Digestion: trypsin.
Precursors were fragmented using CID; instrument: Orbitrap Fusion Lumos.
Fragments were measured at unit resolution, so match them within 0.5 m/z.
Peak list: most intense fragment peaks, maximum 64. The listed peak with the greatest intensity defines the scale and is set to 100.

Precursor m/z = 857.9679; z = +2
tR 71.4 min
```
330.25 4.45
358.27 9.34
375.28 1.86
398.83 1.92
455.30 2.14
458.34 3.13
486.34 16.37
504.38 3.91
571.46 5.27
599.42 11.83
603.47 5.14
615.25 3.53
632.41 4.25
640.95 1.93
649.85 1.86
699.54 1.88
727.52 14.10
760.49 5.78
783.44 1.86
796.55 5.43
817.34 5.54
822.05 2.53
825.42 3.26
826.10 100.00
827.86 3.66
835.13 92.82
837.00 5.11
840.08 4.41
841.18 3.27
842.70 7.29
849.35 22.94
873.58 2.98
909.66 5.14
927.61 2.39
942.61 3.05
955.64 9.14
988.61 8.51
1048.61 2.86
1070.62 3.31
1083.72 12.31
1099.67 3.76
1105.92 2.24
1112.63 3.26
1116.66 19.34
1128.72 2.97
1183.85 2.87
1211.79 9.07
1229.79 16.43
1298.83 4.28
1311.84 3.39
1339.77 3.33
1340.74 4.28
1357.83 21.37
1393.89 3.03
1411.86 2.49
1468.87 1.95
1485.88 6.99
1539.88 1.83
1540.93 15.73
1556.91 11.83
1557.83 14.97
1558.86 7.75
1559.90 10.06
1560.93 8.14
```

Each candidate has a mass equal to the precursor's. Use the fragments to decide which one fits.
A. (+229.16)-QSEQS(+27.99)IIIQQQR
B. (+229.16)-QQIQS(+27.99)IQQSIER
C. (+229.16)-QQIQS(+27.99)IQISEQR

Best fit: B
The b and y ion matches total 5 for A, 20 for B and 16 for C.

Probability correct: 90%
Fragment assignments: 330.25 a1 | 358.27 b1 | 458.34 a2 | 486.34 b2 | 504.38 y4 | 571.46 a3 | 599.42 b3 | 632.41 y5 | 699.54 a4 | 727.52 b4 | 760.49 y6 | 825.42 b5-NH3 | 849.35 precursor-H2O 2+ | 873.58 y7 | 927.61 a6 | 955.64 b6 | 988.61 y8 | 1083.72 b7 | 1099.67 y9-NH3 | 1116.66 y9 | 1183.85 a8 | 1211.79 b8 | 1229.79 y10 | 1298.83 b9 | 1339.77 y11-H2O | 1340.74 y11-NH3 | 1357.83 y11 | 1393.89 b10-H2O | 1411.86 b10 | 1540.93 b11